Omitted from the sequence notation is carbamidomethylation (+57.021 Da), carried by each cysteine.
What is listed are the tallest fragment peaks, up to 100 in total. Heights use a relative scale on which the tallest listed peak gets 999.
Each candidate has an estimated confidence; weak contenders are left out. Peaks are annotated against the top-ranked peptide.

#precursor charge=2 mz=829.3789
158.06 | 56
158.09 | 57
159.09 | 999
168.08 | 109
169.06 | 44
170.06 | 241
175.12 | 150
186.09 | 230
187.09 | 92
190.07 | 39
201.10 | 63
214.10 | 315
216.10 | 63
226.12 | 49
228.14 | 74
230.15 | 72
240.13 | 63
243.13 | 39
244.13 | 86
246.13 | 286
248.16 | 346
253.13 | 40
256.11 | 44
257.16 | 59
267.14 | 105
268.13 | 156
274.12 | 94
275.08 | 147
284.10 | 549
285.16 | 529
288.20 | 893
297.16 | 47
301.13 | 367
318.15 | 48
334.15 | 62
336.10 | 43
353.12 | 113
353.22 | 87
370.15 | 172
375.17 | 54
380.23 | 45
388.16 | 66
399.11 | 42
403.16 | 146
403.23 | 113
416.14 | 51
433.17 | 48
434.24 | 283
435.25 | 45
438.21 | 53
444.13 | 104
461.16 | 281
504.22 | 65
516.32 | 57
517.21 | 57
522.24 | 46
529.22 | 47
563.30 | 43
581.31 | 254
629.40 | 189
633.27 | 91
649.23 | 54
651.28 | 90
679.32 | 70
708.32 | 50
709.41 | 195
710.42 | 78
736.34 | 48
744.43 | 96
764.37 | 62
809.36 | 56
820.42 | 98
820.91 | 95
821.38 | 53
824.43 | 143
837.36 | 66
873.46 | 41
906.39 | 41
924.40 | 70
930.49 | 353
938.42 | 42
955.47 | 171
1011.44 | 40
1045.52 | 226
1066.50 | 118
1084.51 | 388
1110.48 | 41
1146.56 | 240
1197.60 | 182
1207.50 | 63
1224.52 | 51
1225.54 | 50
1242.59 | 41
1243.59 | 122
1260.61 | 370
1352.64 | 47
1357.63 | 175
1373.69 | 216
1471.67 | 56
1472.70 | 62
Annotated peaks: y2 +TK = 248.16, y3 +W = 434.24, y4 +F = 581.31, y5 +K = 709.41, y6 +D = 824.43, y7 +M = 955.47, y8 +E = 1084.51, y9 +I = 1197.60, y10 +C = 1357.63, y10^2+ = 679.32, y11 +N = 1471.67, y11^2+ = 736.34, b2 +WN = 301.13, b3 +C = 461.16, b9 = 1224.52, y2-18 = 230.15, y4-18 = 563.30, y8-18 = 1066.50, b2-17 = 284.10, b3-17 = 444.13, b9-17 = 1207.50, a3 = 433.17, internal MDK = 375.17, internal NCI = 388.16, internal CIE = 403.16, internal EMDK = 504.22, internal NCIE = 517.21, internal MDKF = 522.24, imm. W = 159.09
Assignment: WNCIEMDKFWTK
Probability correct: 99%
Competing matches: -
Chemical formula: C76H108N18O20S2
Theoretical neutral mass: 1656.7429 Da
Matched intensity: 40%
Bonds covered: 10 of 11
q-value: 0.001
Measured neutral mass: 1656.743 Da
Order not fixed by the main ion series: T11-K12

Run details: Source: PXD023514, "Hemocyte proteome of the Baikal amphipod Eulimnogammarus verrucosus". Descriptive proteome of circulating hemocytes from the Lake Baikal endemic amphipod Eulimnogammarus verrucosus, to catalogue hemocyte proteins including immune-related ones. Two protein extracts were prepared, one with and one without SDS to improve membrane protein recovery, each measured in three technical replicates. The sample: organism: Eulimnogammarus verrucosus; material: hemocytes. The protein sample was treated with trypsin for digestion. Data were collected on Q Exactive.